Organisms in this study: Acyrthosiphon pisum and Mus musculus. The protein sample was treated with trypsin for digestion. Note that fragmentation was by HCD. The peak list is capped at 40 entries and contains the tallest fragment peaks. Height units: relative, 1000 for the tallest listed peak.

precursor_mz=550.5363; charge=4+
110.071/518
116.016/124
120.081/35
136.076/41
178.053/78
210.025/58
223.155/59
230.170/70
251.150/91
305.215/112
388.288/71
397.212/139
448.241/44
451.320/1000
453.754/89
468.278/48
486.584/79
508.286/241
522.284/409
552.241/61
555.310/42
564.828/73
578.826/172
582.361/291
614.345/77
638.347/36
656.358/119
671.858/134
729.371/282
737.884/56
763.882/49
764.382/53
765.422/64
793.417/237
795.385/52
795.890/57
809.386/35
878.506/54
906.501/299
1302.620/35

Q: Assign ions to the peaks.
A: 110.071 H immonium, 136.076 Y immonium, 223.155 internal HL-CO, 251.150 internal HL, 305.215 intact tag, 397.212 b4 2+, 448.241 b9 3+, 451.320 y1, 453.754 b5 2+, 468.278 b1, 486.584 b10 3+, 522.284 b6 2+, 555.310 b2, 578.826 b7 2+, 582.361 y2, 614.345 b8 2+, 638.347 b3-H2O, 656.358 b3, 671.858 b9 2+, 729.371 b10 2+, 763.882 y10-NH3 2+, 764.382 y10-NH3 2+ isotope, 765.422 a4, 793.417 b4, 809.386 b11 2+, 878.506 a5, 906.501 b5

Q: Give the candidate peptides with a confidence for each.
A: [TMTpro]-YSTHLHLADDC[Carbamidomethyl]MK[TMTpro] (high, 99%)